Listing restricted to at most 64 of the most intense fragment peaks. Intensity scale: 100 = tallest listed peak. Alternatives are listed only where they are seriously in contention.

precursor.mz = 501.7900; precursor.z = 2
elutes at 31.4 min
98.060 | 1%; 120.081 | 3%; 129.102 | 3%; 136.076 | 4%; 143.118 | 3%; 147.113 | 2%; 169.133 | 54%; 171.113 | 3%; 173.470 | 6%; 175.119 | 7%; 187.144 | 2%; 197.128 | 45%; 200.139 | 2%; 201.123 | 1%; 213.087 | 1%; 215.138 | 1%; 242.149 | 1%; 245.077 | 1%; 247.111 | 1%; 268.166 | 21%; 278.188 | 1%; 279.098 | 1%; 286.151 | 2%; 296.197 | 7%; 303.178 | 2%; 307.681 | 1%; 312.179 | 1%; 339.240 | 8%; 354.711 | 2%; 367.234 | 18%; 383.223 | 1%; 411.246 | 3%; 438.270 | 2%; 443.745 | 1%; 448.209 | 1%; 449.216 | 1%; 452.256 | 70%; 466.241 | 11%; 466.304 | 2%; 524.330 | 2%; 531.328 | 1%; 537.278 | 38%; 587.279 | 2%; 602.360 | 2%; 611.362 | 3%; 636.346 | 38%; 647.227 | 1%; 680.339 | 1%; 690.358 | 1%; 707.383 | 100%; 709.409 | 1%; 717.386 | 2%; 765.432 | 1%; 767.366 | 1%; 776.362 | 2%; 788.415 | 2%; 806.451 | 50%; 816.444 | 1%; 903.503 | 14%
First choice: VPVAVAYQR
How sure: very strong
Modified residues: none
Calculated mass: 1001.5658 Da
Mass error: -0.4 ppm
Share of listed intensity explained: 90%
Bond coverage: 8 of 8
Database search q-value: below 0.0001
Stretches of unproven order: none
Fragment assignments: 175.12 -> y1 +R, 303.18 -> y2 +Q, 466.24 -> y3 +Y, 537.28 -> y4 +A, 636.35 -> y5 +V, 707.38 -> y6 +A, 806.45 -> y7 +V, 903.50 -> y8 +P, 452.26 -> y8 2+, 197.13 -> b2 +VP, 296.20 -> b3 +V, 367.23 -> b4 +A, 466.30 -> b5 +V, 286.15 -> y2-NH3, 449.22 -> y3-NH3, 690.36 -> y6-NH3, 443.75 -> y8-NH3 2+, 278.19 -> b3-H2O, 169.13 -> a2, 339.24 -> a4, 143.12 -> internal VA-CO, 171.11 -> internal VA, 242.15 -> internal AVA, 268.17 -> internal PVA, 438.27 -> internal PVAVA, 136.08 -> Y immonium
Probably mixed in: QEYDEAGPSIVHR, charge 3, m/z 500.91; its peaks: 312.18 -> y2, 411.25 -> y3, 524.33 -> y4, 611.36 -> y5, 765.43 -> y7

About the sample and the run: Species sampled: Sus scrofa. Enzymatic digestion was performed using trypsin. Tandem mass spectra were obtained on Orbitrap Fusion.